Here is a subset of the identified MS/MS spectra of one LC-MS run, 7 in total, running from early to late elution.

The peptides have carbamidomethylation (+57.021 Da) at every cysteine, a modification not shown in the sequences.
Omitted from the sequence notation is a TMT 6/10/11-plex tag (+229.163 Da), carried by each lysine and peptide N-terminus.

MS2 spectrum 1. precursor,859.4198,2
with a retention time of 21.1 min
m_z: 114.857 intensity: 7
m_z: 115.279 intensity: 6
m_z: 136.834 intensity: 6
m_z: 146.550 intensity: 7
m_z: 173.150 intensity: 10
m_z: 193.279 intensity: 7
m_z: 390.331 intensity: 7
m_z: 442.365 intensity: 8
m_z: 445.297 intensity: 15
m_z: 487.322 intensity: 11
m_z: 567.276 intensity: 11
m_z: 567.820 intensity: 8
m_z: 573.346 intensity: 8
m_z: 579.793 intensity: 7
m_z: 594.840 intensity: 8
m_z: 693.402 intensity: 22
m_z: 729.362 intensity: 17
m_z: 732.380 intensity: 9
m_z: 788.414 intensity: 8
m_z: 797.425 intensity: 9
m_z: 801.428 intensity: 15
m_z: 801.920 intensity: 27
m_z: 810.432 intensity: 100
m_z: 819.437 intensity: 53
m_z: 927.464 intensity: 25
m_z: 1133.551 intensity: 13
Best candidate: TRHS(ph)PTPQQSNR (90%)
Intensity explained: 47%
Species: Homo sapiens
Residues whose order the peaks leave open: T1-R2, H3-S4, P5-T6, P7-R12
Matched peaks: 729.362 y6 | 927.464 y8 | 487.322 b2 | 1133.551 y10-H3PO4 | 567.276 y10-H3PO4 2+ | 693.402 b4-H3PO4 | 810.432 precursor-H3PO4 2+

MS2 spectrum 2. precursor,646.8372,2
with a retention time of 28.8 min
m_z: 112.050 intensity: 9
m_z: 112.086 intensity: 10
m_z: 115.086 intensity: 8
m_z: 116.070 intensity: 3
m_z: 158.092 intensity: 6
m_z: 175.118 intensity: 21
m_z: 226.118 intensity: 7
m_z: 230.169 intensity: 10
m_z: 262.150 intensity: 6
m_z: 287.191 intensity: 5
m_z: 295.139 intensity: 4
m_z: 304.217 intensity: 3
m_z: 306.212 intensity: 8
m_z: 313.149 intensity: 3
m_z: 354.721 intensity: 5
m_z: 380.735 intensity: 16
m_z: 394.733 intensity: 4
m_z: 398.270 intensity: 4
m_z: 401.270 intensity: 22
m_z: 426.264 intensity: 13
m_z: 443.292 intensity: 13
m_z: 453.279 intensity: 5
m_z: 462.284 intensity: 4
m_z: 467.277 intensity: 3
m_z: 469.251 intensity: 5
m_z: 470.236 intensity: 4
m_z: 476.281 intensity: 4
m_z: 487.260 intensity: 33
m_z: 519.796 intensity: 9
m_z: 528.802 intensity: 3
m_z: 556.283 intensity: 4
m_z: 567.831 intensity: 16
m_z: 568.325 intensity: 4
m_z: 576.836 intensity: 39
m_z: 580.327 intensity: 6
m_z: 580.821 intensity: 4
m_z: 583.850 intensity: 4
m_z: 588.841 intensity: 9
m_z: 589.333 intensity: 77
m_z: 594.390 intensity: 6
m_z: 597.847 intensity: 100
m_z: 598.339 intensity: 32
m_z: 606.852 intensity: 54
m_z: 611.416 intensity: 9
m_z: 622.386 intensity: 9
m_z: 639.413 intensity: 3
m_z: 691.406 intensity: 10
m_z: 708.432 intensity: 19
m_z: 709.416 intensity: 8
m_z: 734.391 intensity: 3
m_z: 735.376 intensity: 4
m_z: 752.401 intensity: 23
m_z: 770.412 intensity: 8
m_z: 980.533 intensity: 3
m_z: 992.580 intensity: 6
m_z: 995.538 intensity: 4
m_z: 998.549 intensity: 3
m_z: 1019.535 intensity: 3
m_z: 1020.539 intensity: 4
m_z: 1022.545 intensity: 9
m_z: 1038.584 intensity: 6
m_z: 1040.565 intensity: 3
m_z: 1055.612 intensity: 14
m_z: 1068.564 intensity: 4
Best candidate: GRPVS(ph)PQSR (99%)
Intensity explained: 40%
Species: Homo sapiens
Residues whose order the peaks leave open: P3-V4, P6-Q7
Matched peaks: 175.118 y1 | 262.150 y2 | 487.260 y4 | 287.191 b1 | 443.292 b2 | 639.413 b4 | 158.092 y1-NH3 | 469.251 y4-H2O | 470.236 y4-NH3 | 556.283 y5-H3PO4 | 752.401 y7-H3PO4 | 426.264 b2-NH3 | 622.386 b4-NH3 | 708.432 b5-H3PO4 | 354.721 b5-H3PO4 2+ | 467.277 b7-H3PO4 2+ | 611.416 a4 | 597.847 precursor-H3PO4 2+ | 295.139 int. PQS-H2O | 313.149 int. PQS | 112.086 immonium R-NH3 | 230.169 whole tag

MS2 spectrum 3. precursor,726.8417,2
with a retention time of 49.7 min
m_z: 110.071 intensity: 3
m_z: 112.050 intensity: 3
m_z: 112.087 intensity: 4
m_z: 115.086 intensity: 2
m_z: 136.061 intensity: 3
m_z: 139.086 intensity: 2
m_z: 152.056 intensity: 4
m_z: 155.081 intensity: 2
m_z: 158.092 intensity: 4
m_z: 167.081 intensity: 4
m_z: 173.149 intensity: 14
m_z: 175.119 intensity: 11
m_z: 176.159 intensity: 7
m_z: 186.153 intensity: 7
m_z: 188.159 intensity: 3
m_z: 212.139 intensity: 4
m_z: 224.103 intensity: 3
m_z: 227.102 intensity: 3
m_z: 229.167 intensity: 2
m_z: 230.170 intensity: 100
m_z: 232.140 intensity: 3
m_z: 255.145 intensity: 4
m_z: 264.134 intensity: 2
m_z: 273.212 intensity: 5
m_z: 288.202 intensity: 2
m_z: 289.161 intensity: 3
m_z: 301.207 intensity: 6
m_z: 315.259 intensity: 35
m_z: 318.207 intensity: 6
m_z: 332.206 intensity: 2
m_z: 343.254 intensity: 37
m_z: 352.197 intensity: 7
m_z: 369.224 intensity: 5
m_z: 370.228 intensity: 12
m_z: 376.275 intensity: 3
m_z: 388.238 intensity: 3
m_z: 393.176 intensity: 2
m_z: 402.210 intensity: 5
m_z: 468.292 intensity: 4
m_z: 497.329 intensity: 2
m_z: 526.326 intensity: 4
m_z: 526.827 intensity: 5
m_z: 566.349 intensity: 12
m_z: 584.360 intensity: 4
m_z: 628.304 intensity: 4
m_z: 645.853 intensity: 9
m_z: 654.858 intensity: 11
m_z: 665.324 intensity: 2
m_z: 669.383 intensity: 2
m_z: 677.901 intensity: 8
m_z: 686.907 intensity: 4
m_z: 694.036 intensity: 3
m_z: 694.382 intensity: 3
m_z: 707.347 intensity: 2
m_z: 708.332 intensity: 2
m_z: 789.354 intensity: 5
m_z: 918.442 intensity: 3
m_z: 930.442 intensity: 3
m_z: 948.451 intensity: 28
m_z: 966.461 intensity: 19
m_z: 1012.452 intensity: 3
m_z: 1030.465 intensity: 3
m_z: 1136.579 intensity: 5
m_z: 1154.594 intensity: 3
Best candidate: IPGS(ph)PPESM(ox)GR (95%)
Intensity explained: 47%
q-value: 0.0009
Species: Homo sapiens
Residues whose order the peaks leave open: P2-G3, P5-M9
Matched peaks: 175.119 y1 | 232.140 y2 | 789.354 y7 | 343.254 b1 | 497.329 b3 | 158.092 y1-NH3 | 402.210 y4-CH4SO | 628.304 y6-CH4SO | 1012.452 y10-H3PO4 | 566.349 b4-H3PO4 | 315.259 a1 | 112.087 immonium R-NH3 | 230.170 whole tag

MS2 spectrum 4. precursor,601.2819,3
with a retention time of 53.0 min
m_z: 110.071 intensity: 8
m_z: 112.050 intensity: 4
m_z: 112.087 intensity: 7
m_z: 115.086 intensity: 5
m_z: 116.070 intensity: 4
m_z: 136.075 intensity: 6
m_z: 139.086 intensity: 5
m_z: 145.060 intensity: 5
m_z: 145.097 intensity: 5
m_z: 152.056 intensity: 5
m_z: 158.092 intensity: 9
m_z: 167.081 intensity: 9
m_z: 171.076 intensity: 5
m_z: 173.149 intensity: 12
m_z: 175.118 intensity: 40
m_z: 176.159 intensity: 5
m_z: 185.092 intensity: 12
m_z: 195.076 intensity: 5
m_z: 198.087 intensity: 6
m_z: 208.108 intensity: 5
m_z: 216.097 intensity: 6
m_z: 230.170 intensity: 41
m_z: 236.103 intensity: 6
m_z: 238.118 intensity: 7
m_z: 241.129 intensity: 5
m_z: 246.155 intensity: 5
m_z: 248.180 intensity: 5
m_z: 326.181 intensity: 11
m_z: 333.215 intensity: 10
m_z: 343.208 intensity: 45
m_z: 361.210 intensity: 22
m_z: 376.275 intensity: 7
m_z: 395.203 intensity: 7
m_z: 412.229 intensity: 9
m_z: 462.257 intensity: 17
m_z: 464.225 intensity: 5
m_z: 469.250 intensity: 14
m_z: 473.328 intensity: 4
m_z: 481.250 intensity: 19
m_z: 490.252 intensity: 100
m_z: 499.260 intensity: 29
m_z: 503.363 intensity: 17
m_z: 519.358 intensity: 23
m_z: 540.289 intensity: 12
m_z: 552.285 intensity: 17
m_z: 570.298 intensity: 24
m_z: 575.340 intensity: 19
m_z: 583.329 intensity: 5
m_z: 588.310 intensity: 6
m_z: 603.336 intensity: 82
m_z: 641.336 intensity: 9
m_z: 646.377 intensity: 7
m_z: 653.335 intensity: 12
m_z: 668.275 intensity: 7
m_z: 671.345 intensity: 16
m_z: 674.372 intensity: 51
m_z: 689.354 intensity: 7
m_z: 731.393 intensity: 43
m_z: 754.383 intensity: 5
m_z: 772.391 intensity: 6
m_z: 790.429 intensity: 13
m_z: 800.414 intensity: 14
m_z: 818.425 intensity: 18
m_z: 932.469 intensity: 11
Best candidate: MELAGSNTTASS(ph)PAR (95%)
Intensity explained: 70%
Species: Homo sapiens
Residues whose order the peaks leave open: A10-S12
Matched peaks: 175.118 y1 | 246.155 y2 | 343.208 y3 | 668.275 y6 | 361.210 b1 | 490.252 b2 | 603.336 b3 | 674.372 b4 | 731.393 b5 | 818.425 b6 | 932.469 b7 | 158.092 y1-NH3 | 326.181 y3-NH3 | 412.229 y4-H3PO4 | 499.260 y5-H3PO4 | 570.298 y6-H3PO4 | 671.345 y7-H3PO4 | 772.391 y8-H3PO4 | 800.414 b6-H2O | 333.215 a1 | 462.257 a2 | 575.340 a3 | 646.377 a4 | 790.429 a6 | 145.060 int. GS | 198.087 int. NT-H2O | 216.097 int. NT | 112.087 immonium R-NH3 | 230.170 whole tag

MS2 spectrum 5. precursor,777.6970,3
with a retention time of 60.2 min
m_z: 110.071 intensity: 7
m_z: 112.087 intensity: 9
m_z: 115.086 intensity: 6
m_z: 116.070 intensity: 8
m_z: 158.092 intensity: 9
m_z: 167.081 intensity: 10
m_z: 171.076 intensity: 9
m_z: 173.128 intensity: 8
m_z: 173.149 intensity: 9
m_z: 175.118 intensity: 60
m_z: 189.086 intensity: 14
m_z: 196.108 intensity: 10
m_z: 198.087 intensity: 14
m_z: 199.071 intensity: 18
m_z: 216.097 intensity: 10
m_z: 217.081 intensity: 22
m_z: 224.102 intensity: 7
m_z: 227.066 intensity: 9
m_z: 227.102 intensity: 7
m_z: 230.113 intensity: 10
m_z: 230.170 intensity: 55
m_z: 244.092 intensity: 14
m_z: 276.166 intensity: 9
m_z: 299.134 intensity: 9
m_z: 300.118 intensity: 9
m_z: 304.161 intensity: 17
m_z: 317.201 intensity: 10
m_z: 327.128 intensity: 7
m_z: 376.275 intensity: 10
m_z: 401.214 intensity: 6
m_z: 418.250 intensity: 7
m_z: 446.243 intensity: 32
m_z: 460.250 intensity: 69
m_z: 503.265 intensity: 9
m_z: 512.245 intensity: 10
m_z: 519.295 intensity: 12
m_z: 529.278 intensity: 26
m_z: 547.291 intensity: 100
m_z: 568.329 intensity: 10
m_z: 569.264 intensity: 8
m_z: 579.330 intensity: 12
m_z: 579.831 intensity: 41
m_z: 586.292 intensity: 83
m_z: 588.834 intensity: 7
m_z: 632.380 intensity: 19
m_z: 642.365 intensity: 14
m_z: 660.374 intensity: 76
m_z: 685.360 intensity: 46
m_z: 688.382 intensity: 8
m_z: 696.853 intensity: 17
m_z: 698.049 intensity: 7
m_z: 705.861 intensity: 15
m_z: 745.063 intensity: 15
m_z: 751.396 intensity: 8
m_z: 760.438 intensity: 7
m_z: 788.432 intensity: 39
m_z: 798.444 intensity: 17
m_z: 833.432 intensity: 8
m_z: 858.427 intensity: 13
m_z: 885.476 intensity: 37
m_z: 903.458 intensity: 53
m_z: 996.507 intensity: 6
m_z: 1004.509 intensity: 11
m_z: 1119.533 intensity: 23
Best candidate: SETIQDTDTQSLVGS(ph)PSTR (90%)
Intensity explained: 74%
Species: Homo sapiens
Residues whose order the peaks leave open: T9-S15, P16-S17
Matched peaks: 175.118 y1 | 276.166 y2 | 460.250 y4 | 317.201 b1 | 446.243 b2 | 547.291 b3 | 660.374 b4 | 788.432 b5 | 903.458 b6 | 1004.509 b7 | 1119.533 b8 | 158.092 y1-NH3 | 586.292 y6-H3PO4 | 685.360 y7-H3PO4 | 798.444 y8-H3PO4 | 885.476 y9-H3PO4 | 529.278 b3-H2O | 642.365 b4-H2O | 418.250 a2 | 519.295 a3 | 632.380 a4 | 760.438 a5 | 171.076 int. ST-H2O | 189.086 int. ST | 198.087 int. QS-H2O | 199.071 int. DT-H2O | 216.097 int. QS | 217.081 int. DT | 230.113 int. TQ | 244.092 int. QD | 112.087 immonium R-NH3 | 230.170 whole tag

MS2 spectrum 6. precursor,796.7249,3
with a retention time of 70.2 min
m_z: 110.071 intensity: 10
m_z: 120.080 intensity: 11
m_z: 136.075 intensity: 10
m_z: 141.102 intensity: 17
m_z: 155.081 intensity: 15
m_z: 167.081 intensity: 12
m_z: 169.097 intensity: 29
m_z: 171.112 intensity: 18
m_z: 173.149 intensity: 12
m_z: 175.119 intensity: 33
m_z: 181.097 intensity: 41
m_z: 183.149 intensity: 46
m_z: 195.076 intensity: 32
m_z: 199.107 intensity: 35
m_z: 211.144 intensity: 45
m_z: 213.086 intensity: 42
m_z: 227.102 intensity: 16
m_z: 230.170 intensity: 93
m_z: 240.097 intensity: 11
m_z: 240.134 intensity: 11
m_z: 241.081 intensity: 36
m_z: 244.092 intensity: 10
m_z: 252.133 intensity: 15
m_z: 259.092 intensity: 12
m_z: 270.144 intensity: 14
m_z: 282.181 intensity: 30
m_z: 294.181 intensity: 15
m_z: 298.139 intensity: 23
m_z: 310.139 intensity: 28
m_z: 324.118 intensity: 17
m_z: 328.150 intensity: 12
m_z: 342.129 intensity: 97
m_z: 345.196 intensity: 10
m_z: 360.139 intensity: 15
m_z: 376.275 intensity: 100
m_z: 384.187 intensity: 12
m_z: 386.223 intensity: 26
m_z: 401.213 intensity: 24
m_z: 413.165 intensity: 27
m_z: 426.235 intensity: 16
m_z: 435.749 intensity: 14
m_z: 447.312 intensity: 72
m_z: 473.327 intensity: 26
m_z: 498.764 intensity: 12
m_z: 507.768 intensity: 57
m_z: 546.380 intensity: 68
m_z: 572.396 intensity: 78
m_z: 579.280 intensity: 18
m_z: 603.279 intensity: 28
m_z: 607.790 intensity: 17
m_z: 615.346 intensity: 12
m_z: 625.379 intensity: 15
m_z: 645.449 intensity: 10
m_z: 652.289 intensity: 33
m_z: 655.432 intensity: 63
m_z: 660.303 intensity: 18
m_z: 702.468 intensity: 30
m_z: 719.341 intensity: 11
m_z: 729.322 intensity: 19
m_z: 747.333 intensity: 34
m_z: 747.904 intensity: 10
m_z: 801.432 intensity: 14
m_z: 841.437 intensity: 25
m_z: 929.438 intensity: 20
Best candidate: EEDGSLS(ph)LDGADSTGVVAK (85%) or EEDGS(ph)LSLDGADSTGVVAK (10%)
Intensity explained: 29%
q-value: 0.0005
Species: Homo sapiens
Residues whose order the peaks leave open: E1-D3, L6-T14
Matched peaks (first sequence): 376.275 y1 | 447.312 y2 | 546.380 y3 | 645.449 y4 | 702.468 y5 | 603.279 b3 | 660.303 b4 | 747.333 b5 | 729.322 b5-H2O | 929.438 b7-H3PO4 | 719.341 a5 | 244.092 int. DGA | 230.170 whole tag

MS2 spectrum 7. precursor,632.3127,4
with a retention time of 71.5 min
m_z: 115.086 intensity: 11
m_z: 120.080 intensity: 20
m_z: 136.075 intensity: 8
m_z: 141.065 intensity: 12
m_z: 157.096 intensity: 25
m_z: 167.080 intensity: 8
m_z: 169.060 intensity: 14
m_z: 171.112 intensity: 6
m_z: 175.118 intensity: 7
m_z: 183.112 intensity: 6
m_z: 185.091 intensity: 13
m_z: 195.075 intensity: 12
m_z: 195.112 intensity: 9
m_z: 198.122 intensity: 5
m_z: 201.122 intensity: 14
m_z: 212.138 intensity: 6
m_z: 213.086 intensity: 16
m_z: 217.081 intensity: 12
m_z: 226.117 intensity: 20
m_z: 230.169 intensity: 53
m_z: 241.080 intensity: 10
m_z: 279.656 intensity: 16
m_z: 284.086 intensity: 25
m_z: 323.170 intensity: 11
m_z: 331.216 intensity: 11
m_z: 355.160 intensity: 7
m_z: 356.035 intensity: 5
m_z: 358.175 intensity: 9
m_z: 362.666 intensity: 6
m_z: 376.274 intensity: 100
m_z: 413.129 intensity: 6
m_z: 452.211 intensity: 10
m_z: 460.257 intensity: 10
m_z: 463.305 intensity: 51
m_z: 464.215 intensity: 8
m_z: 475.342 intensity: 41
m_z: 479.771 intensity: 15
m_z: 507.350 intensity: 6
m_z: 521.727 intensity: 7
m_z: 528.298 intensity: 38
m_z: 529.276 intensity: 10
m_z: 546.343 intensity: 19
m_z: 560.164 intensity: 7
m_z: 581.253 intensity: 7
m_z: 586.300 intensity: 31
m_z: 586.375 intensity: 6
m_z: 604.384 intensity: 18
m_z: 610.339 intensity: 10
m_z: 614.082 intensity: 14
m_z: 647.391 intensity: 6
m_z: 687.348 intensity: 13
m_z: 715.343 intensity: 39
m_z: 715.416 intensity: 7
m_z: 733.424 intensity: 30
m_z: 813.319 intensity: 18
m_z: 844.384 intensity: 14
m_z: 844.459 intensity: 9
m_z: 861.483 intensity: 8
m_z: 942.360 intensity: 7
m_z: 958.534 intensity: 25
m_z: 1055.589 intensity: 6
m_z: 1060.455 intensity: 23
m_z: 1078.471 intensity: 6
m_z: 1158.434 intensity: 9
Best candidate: TES(ph)GEETDLISPPQEEVK (99%)
Intensity explained: 67%
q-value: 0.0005
Species: Homo sapiens
Residues whose order the peaks leave open: S3-E5, T7-D8, L9-S11
Matched peaks: 376.274 y1 | 475.342 y2 | 604.384 y3 | 733.424 y4 | 861.483 y5 | 958.534 y6 | 479.771 y6 2+ | 1055.589 y7 | 528.298 y7 2+ | 331.216 b1 | 460.257 b2 | 813.319 b5 | 942.360 b6 | 1158.434 b8 | 586.375 y3-H2O | 715.416 y4-H2O | 844.459 y5-NH3 | 529.276 b3-H3PO4 | 586.300 b4-H3PO4 | 715.343 b5-H3PO4 | 844.384 b6-H3PO4 | 1060.455 b8-H3PO4 | 157.096 int. SP-CO | 167.080 int. SP-H2O | 183.112 int. IS-H2O | 185.091 int. SP | 195.112 int. PP | 198.122 int. PQ-CO | 201.122 int. IS | 217.081 int. TD | 226.117 int. PQ | 323.170 int. PPQ | 355.160 int. PQE | 452.211 int. PPQE | 581.253 int. PPQEE | 230.169 whole tag

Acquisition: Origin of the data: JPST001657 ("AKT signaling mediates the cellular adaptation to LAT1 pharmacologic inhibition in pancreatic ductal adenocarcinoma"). The origin of the sample is Homo sapiens. Digestion protease: trypsin. The instrument used was Q Exactive.